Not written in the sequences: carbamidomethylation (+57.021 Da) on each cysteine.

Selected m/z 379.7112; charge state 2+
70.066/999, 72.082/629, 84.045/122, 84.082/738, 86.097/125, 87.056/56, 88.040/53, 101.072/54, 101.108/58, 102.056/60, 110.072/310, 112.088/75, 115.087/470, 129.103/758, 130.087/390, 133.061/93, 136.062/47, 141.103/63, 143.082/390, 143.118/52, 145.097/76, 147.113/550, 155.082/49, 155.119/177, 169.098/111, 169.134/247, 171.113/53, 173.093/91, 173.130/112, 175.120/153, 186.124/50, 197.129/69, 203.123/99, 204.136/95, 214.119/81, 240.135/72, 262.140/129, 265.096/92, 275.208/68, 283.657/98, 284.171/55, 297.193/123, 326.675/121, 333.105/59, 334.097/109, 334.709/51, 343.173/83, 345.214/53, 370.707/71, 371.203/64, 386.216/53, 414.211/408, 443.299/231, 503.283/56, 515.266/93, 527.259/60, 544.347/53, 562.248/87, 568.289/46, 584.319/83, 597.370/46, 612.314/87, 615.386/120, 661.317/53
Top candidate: RGEAPTK
Match probability: 50%
Other candidates: none close
Peaks accounted for: imm P 70.066, imm E-H2O 84.045, imm K-NH3 84.082, imm K 101.108, imm E 102.056, imm R-NH3 112.088, y1-H2O+ 129.103, y1-NH3+ 130.087, y1+ 147.113, b3+ 343.173, y3+ 345.214, p-H2O++ 370.707, p-NH3++ 371.203, a4+ 386.216, b4+ 414.211, a6+ 584.319, b6+ 612.314
Likely also present: AAATPAKK, 2+, precursor 379.23. Ions: b2+ 143.082, b3+ 214.119, y2+ 275.208, y4+ 443.299, y5+ 544.347, y6+ 615.386

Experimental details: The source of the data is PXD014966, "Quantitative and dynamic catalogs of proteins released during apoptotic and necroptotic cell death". Organism of origin: Homo sapiens. Protease for the digest: trypsin. Fragment ions were generated by HCD.